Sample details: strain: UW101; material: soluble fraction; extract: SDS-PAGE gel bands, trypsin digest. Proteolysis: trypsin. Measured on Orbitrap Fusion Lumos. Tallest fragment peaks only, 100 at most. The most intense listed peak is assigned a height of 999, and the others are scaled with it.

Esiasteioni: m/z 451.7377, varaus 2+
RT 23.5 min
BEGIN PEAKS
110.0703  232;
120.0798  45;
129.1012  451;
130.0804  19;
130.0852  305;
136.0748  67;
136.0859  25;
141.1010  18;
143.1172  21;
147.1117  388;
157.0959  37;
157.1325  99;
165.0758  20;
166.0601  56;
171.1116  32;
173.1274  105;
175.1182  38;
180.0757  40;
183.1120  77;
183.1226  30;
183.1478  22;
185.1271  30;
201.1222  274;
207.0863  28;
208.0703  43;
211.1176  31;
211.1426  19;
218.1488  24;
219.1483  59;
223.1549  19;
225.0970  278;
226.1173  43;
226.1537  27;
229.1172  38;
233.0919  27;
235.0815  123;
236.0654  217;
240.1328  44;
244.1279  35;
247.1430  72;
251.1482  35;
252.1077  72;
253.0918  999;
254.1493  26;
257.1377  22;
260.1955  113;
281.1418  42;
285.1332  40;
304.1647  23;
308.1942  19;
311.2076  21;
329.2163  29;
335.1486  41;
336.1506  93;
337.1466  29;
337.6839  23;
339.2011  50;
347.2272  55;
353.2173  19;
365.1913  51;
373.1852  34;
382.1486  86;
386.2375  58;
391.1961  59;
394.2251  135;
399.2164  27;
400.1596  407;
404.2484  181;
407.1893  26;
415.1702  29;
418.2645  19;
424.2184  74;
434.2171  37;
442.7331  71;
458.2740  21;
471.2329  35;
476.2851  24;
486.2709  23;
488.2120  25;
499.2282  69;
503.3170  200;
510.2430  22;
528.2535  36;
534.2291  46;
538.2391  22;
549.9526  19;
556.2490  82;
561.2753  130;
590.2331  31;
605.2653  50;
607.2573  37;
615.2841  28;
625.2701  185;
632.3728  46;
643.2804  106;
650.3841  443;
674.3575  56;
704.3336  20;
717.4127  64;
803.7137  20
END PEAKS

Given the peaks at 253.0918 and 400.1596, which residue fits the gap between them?
The observed gap, 147.0678, agrees with the residue mass of phenylalanine (F), 147.0684.

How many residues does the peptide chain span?
Number of residues: 8.

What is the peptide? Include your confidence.
  DHFVGSLK | secure

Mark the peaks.
b2 at 253.0918, y1-H2O at 129.1012, y6 at 650.3841, b3 at 400.1596, y1 at 147.1117, y1-NH3 at 130.0852, a2 at 225.0970, internal-SL at 201.1222, immonium H at 110.0703, y5 at 503.3170, b6-H2O at 625.2701, y4 at 404.2484, y7^2+ at 394.2251, b2-H2O at 235.0815, y2 at 260.1955, b6 at 643.2804, internal-SL-CO at 173.1274, b3-H2O at 382.1486, b5 at 556.2490, internal-SL-H2O at 183.1120, internal-FV at 247.1430, parent-H2O^2+ at 442.7331, b4 at 499.2282, internal-FV-CO at 219.1483, internal-FVGS at 391.1961, y4-H2O at 386.2375, y3 at 347.2272, y6-H2O at 632.3728, immonium F at 120.0798, internal-VGS-H2O at 226.1173, internal-HF at 285.1332, internal-VG at 157.0959, a5 at 528.2535, a4 at 471.2329, internal-VGS at 244.1279, y3-H2O at 329.2163, a6 at 615.2841, internal-FVG at 304.1647, internal-HF-CO at 257.1377, b5-H2O at 538.2391

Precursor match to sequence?
That is an error of -5.4 ppm, since the calculated m/z is 451.7402.

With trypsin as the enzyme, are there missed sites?
There are none.

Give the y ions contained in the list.
y1, y2, y3, y4, y5, y6 and y7.

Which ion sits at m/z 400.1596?
That's b3 at m/z 400.1596, in other words the first 3 residues (DHF), charge 1+.